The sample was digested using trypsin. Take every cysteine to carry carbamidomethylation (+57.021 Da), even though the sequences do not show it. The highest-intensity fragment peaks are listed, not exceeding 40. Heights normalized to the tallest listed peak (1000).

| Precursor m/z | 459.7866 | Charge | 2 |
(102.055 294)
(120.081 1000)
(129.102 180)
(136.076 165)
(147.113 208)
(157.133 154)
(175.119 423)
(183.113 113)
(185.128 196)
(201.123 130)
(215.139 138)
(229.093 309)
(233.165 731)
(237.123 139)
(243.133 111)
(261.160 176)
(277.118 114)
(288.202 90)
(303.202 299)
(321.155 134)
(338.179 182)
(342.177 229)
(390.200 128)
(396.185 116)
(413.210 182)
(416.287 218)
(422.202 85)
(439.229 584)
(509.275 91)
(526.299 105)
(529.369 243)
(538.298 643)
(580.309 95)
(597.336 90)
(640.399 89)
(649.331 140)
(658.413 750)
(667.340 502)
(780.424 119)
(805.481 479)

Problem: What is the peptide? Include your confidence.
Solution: LFEIIGVK
Estimated probability: 0.99
Next best: none found

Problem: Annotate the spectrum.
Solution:
mz,ion
120.081,imm. F
658.413,y6
233.165,a2
805.481,y7
303.202,y3
102.055,imm. E
529.369,y5
416.287,y4
147.113,y1
129.102,y1-H2O
261.160,b2
215.139,int(EI-CO)
390.200,b3
277.118,int(FE)
243.133,int(EI)
640.399,y6-H2O
Likely co-fragmented peptide: NNIALALEVTYR, 3+, precursor 459.59. Ions: y1 175.119, b2 229.093, y2 338.179, b3 342.177, y3 439.229, b5 526.299, y4 538.298, b6 597.336, y5 667.340, y6 780.424